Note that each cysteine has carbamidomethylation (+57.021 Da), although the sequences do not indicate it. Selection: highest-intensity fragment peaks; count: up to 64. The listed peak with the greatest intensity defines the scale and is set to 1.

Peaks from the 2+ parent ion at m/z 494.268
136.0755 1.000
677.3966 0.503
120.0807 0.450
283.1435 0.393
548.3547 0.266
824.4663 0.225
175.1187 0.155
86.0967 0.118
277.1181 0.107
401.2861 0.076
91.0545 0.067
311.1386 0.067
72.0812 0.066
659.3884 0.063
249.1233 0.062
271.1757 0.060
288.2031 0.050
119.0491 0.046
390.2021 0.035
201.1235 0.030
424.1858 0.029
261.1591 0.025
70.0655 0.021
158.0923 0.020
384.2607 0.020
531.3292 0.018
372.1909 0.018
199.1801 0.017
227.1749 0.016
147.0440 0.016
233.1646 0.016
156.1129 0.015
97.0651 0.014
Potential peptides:
1. YFEFLIR (prob. 99%)
Elemental formula: C50H70N10O11
Share of listed intensity explained: 93%
Cleavages seen: 6 of 6
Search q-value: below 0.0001
Source protein: Tim44-like domain-containing protein (MEDL_37127, A0A8S3SUG1)
Precursor neutral mass: 986.521 Da
Fragment assignments: 86.0967 = imm L/I | 120.0807 = imm F | 136.0755 = imm Y | 158.0923 = y1-NH3 | 175.1187 = y1 | 199.1801 = internal-LI-CO | 227.1749 = internal-LI | 233.1646 = internal-FL-CO | 249.1233 = internal-FE-CO | 261.1591 = internal-FL | 271.1757 = y2-NH3 | 277.1181 = internal-FE | 283.1435 = a2 | 288.2031 = y2 | 311.1386 = b2 | 372.1909 = internal-EFL-H2O | 384.2607 = y3-NH3 | 390.2021 = internal-EFL | 401.2861 = y3 | 424.1858 = internal-FEF | 531.3292 = y4-NH3 | 548.3547 = y4 | 659.3884 = y5-H2O | 677.3966 = y5 | 824.4663 = y6

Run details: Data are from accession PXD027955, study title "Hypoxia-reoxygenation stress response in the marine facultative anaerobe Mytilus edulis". Biological source: Mytilus edulis. The sample: material: digestive gland mitochondria; extract: phosphoprotein enrichment; treatment: normoxic control. Cleavage enzyme: trypsin. Source instrument: Q Exactive.